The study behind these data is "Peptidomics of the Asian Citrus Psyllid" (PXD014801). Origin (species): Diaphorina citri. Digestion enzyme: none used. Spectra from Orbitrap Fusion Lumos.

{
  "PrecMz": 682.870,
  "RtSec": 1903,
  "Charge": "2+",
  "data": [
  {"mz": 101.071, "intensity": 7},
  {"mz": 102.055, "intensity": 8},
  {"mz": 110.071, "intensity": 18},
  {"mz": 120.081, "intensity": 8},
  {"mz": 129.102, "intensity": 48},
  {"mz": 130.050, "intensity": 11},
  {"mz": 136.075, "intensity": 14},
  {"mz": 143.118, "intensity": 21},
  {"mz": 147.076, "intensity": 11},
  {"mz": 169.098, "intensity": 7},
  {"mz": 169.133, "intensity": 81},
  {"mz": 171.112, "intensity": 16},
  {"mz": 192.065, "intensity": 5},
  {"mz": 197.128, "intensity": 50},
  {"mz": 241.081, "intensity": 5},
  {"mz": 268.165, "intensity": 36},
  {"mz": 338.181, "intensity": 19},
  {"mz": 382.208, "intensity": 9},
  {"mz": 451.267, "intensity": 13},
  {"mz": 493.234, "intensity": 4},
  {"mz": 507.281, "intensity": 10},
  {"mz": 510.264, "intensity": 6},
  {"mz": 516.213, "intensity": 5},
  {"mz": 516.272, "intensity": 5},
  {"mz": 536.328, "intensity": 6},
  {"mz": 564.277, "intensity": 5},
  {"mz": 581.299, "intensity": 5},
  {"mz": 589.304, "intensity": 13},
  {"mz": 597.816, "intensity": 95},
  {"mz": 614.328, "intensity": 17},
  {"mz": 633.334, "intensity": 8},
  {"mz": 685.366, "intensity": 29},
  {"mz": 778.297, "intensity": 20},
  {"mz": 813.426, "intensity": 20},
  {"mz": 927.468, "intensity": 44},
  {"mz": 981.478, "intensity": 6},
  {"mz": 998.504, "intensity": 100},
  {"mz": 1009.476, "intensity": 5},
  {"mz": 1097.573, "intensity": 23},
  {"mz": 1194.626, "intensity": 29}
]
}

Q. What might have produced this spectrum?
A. VAPVANQAYIRY, high

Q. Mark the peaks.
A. 101.071 = immonium Q; 136.075 = immonium Y; 143.118 = a2; 169.098 = int AP; 169.133 = int PV-CO; 171.112 = b2; 197.128 = int PV; 268.165 = b3; 338.181 = y2; 382.208 = int PVAN; 451.267 = y3; 510.264 = int PVANQ; 589.304 = y10-NH3++; 597.816 = y10++; 614.328 = y4; 633.334 = y11++; 685.366 = y5; 813.426 = y6; 927.468 = y7; 981.478 = y8-NH3; 998.504 = y8; 1097.573 = y9; 1194.626 = y10